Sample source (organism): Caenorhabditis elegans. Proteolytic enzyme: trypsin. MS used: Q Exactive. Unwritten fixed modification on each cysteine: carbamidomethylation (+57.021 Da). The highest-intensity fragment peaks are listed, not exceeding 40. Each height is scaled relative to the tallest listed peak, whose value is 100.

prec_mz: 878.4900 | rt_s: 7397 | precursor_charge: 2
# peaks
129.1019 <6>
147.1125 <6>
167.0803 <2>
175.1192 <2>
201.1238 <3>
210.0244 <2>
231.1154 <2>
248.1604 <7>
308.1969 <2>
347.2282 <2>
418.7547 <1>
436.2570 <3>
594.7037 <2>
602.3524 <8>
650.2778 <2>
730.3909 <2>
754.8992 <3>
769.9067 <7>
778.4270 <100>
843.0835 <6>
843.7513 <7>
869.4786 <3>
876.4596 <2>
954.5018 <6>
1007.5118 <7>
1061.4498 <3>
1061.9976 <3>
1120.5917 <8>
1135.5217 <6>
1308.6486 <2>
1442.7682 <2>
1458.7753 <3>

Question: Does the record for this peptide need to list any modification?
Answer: No reportable modification.

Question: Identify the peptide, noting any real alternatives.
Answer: SLPPLQISGNFPSAVTK
Confidence: 99%

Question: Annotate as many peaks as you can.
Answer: 129.1019 (y1-H2O), 147.1125 (y1), 201.1238 (b2), 248.1604 (y2), 308.1969 (int(LPP)), 347.2282 (y3), 436.2570 (int(PPLQ)), 602.3524 (y6), 769.9067 (y15-NH3(2+)), 778.4270 (y15(2+)), 869.4786 (parent-H2O(2+)), 1007.5118 (y10), 1120.5917 (y11), 1458.7753 (y14)

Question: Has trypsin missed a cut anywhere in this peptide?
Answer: No, none.

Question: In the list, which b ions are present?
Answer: b2.